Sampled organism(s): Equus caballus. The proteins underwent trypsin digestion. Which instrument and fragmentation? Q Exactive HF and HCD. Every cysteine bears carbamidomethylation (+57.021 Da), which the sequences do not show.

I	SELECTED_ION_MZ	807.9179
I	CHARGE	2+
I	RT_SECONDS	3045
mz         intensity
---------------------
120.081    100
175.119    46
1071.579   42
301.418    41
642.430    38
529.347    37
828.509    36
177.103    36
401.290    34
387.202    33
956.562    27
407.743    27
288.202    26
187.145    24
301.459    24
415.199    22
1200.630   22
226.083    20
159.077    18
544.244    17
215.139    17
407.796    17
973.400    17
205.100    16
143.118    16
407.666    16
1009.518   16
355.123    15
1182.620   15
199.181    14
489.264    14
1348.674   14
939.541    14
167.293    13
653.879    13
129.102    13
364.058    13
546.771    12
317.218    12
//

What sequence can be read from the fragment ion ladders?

The precursor at m/z 807.9179, charge 2+, has a neutral mass of 1613.821 Da.

y ions: C-terminus first, starting mass water plus a proton (19.018):
y1 175.119: +156.101 = R
y2 288.202: +113.083 = L/I
y3 401.290: +113.088 = L/I
y4 529.347: +128.057 = Q
y5 642.430: +113.083 = L/I
y6 828.509: +186.079 = W
y7 956.562: +128.053 = Q
y8 1071.579: +115.017 = D
y9 1200.630: +129.051 = E
Taking the last y ion from MH+ leaves 414.20 = a gap, not read here

In the b series, reading runs from the N-terminus and begins at a proton (1.007):
b? 415.199: +414.192 = a gap, not read here
b? 544.244: +129.045 = E
b? 973.400: +429.156 = a gap, not read here

What the steps support is <414.192>EDQWLQLLR; they leave the rest open. Read L as L or I.

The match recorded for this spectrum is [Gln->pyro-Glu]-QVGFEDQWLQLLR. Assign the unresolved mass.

The gap of 414.192 is [Gln->pyro-Glu]-QVGF, calculated 414.190.
Total: 1613.820 Da calculated, 1613.821 Da from the precursor.

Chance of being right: 99%
Labelled peaks: [(120.081, "immonium F"), (175.119, "y1"), (288.202, "y2"), (387.202, "a4"), (401.290, "y3"), (415.199, "b4"), (529.347, "y4"), (544.244, "b5"), (642.430, "y5"), (828.509, "y6"), (939.541, "y7-NH3"), (956.562, "y7"), (973.400, "b8"), (1071.579, "y8"), (1182.620, "y9-H2O"), (1200.630, "y9")]